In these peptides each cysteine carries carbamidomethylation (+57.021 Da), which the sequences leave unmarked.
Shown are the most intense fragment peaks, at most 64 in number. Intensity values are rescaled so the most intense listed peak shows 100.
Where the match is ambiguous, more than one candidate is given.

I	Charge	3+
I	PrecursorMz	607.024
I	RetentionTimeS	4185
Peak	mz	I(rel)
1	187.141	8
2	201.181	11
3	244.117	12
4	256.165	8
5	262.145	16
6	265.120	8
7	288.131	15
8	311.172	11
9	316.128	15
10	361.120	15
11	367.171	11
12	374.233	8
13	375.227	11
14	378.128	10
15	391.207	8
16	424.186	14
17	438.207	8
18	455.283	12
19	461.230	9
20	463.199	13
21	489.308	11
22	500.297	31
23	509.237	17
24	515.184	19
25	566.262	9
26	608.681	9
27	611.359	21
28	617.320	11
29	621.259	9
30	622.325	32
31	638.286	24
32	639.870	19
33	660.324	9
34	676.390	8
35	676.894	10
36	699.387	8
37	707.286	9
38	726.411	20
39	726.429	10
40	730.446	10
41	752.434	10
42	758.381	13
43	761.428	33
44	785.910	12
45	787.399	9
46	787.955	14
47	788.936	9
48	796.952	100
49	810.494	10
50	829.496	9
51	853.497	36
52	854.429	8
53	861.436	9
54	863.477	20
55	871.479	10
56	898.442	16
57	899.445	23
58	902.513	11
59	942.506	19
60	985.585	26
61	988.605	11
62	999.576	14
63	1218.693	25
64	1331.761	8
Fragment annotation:
- 256.165: int(LAA)
- 262.145: y2
- 367.171: int(TAGH)
- 375.227: y3
- 455.283: int(VEIL)
- 611.359: y11^2+
- 639.870: y12^2+
- 730.446: y6
- 752.434: y15-H2O^2+
- 761.428: y15^2+
- 787.955: y16-H2O^2+
- 796.952: y16^2+
- 829.496: y7
- 853.497: y17^2+
- 985.585: y9
- 1218.693: b13
- 1331.761: b14
Interpretation: ILAATAGHVGVVEILLDK
Confidence: confident
PTMs: none; Calculated monoisotopic mass: 1818.0615 Da; Explained intensity: 38%; Cleavages seen: 12 of 17; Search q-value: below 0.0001; Protein's organism: Homo sapiens; Cleavage: one end was not made by the enzyme

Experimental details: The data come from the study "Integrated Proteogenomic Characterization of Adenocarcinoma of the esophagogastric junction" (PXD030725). organism=Homo sapiens. Recorded for this sample: material: esophagogastric junction tissue. For digestion, trypsin was used. Spectra were acquired on autoflex.